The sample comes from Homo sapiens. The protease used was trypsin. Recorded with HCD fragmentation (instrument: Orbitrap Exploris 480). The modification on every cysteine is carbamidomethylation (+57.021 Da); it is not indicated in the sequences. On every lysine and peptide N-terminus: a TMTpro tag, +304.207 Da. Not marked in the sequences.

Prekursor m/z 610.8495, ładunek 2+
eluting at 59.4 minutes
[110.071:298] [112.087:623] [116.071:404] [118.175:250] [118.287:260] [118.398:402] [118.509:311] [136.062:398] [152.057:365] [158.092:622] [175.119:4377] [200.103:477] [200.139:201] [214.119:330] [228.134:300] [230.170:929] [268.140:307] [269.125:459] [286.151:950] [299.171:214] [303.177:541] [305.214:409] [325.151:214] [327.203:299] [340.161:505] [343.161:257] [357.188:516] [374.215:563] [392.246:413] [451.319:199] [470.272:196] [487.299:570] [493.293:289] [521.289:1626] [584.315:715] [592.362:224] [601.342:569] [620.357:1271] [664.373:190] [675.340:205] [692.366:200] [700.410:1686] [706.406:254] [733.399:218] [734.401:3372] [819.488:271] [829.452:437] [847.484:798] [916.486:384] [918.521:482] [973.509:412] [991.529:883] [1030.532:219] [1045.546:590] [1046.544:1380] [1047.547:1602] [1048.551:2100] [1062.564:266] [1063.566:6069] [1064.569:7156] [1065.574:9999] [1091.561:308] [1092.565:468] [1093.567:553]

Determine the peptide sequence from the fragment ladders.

The 2+ precursor ion, m/z 610.8495, has neutral mass 1219.684 Da.

y-ion ladder, read starting at the C-terminus, from H2O plus a proton (19.018):
y1 175.119: +156.101 = R
y2 303.177: +128.058 = Q
y3 374.215: +71.038 = A
y4 487.299: +113.084 = L/I
y5 601.342: +114.043 = N
y6 700.410: +99.068 = V
y7 829.452: +129.042 = E
MH+ - last y ion: 391.24 = S with the terminal +304.21

b-ion series, N-terminus onward, starting at 1.007 (a proton):
b1 392.246: +391.239 = S with the terminal +304.21
b2 521.289: +129.043 = E
b3 620.357: +99.068 = V
b4 734.401: +114.044 = N
b5 847.484: +113.083 = L/I
b6 918.521: +71.037 = A
Remainder from the last b ion to MH+ minus water: 284.16 = perhaps Q + R (order unknown)

Peptide matched to the spectrum: SEVNLAQR, computed mass 1219.685 Da. Note that the steps do not separate L from I.

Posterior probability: 99%
Ions assigned:
175.12 y1 +R
303.18 y2 +Q
374.22 y3 +A
487.30 y4 +L
601.34 y5 +N
700.41 y6 +V
829.45 y7 +E
392.25 b1 +S
521.29 b2 +E
620.36 b3 +V
734.40 b4 +N
847.48 b5 +L
918.52 b6 +A
158.09 y1-NH3
286.15 y2-NH3
357.19 y3-NH3
470.27 y4-NH3
584.32 y5-NH3
493.29 a2
592.36 a3
706.41 a4
819.49 a5
299.17 internal-NLA
325.15 internal-EVN-H2O
327.20 internal-VNL
343.16 internal-EVN
112.09 imm(R-NH3)
305.21 intact tag